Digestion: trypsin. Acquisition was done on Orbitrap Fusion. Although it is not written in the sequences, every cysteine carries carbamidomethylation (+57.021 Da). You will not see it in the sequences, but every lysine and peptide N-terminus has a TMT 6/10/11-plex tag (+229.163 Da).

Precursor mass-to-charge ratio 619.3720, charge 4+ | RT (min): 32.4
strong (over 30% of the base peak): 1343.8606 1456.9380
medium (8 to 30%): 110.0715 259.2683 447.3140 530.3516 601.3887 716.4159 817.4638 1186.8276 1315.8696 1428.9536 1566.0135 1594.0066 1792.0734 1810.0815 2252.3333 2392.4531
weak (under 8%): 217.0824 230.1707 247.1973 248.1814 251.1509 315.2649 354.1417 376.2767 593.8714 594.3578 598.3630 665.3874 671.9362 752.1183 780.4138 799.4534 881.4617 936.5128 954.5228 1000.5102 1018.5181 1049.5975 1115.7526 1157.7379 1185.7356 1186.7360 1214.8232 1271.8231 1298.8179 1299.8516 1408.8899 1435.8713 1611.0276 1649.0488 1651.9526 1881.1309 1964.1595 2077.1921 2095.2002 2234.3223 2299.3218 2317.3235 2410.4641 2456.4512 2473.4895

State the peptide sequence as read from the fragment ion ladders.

Precursor (4+) at m/z 619.3720: neutral mass 2473.459 Da.

y ions read from the C-terminal end; the starting point is water plus a proton (19.018):
y1 376.2767: +357.2589 = K(+229.16)
y2 447.3140: +71.0373 = A
y4 665.3874: +218.0734 = a gap that may be A + M(+15.99), or M + S (this step gives no order)
y5 780.4138: +115.0264 = perhaps D
y6 881.4617: +101.0479 = T
y7 1018.5181: +137.0564 = H
What remains between the final y ion and the whole peptide (MH+)? 1455.95 = a gap (residues unknown)

b series, reading in from the N-terminus, initial value a proton (1.007):
b(n) 1115.7526: +1114.7453 = a gap (residues unknown)
b(n) 1214.8232: +99.0706 = V
b(n) 1343.8606: +129.0374 = E
b(n) 1456.9380: +113.0774 = L/I
b(n) 1594.0066: +137.0686 = H
b(n) 1810.0815: +216.0749 = a gap that may be D + T, or E + S (this step gives no order)
b(n) 1881.1309: +71.0494 = A
Step from the final b ion to the whole peptide (MH+ - H2O): 575.32 = a gap (residues unknown)

Between the cleavages of b 1881.1309 and y 447.3140, by the precursor mass: 147.03 = M(+15.99)

Putting the steps together: [1114.7453]VELHT[115.0264]AM[+15.9949]AK. This is not a full sequence. Leu and Ile weigh the same, so both are written L.

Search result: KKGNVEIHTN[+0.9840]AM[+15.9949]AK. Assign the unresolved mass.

1114.7453 = [+229.1629]-K[+229.1629]K[+229.1629]GN (calculated 1114.743)
115.0264 = N[+0.9840] (calculated 115.027)
The peptide's calculated mass is 2473.450 Da.

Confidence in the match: very strong, 99%
Ions assigned:
Imm-H 110.0715
TN[+0.9840] internal 217.0824
whole tag 230.1707
IH internal 251.1509
HTN[+0.9840] internal 354.1417
y1 376.2767
y2 447.3140
y3-CH4SO 530.3516
y4-CH4SO 601.3887
y4 665.3874
y5-CH4SO 716.4159
y5 780.4138
y6-CH4SO 817.4638
y6 881.4617
y7-CH4SO 954.5228
y7-H2O 1000.5102
y7 1018.5181
b4 1115.7526
a5 1186.8276
b5 1214.8232
a6 1315.8696
b6 1343.8606
a7 1428.9536
b7 1456.9380
a8 1566.0135
b8 1594.0066
b10-H2O 1792.0734
b10 1810.0815
b11 1881.1309
b12-CH4SO 1964.1595